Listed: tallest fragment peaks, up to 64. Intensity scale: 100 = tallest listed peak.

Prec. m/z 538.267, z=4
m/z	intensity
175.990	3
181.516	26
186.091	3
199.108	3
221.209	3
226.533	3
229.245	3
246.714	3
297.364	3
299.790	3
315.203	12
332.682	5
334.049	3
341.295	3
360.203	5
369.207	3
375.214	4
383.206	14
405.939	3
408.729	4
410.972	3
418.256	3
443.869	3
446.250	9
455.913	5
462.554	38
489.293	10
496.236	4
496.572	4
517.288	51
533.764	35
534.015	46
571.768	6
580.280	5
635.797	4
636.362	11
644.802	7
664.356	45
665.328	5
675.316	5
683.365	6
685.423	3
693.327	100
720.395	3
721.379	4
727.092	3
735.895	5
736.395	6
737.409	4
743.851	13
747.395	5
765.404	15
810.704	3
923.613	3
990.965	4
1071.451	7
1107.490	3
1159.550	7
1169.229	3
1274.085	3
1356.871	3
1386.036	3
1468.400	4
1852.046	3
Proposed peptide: RAFAAFTPEQC[+57.0215]DRPSTPAK
Match probability: 99%
PTMs: carbamidomethylation on C11; Chemical formula: C93H144N28O29S; Measured neutral mass: 2149.039 Da
Identified fragments: 199.108 is internal TP, 315.203 is y(3), 332.682 is b(6)^2+, 375.214 is b(3), 383.206 is b(7)^2+, 418.256 is a(4), 446.250 is b(4), 462.554 is y(12)^3+, 489.293 is a(5), 496.236 is y(13)^3+, 496.572 is y(13)^3+ isotope, 517.288 is b(5), 533.764 is p-H2O^4+, 534.015 is p-NH3^4+, 571.768 is y(10)-NH3^2+, 580.280 is y(10)^2+, 635.797 is y(11)-H2O^2+, 636.362 is a(6), 644.802 is y(11)^2+, 664.356 is b(6), 693.327 is y(12)^2+, 737.409 is a(7), 743.851 is y(13)^2+, 747.395 is b(7)-H2O, 765.404 is b(7), 1159.550 is y(10)

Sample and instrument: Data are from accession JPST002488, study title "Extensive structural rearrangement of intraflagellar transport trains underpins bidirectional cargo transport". In terms of species, the sample is from Chlamydomonas reinhardtii. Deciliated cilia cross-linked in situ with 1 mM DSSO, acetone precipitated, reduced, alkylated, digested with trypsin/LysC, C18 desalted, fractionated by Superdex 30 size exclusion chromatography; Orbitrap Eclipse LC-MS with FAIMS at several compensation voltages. Sample conditions: strain: CC-4422 (dhc1b-3, mt+); genotype: dhc1b-3 temperature-sensitive dynein-2 heavy chain mutant; material: cilia; treatment: 34 °C for 10 hours, in situ DSSO cross-linking; medium: Tris-acetate-phosphate (TAP); extract: DSSO cross-linked peptides, size exclusion chromatography fraction; fraction: SEC C4. The proteins had been digested by trypsin. Data were collected on Orbitrap Eclipse.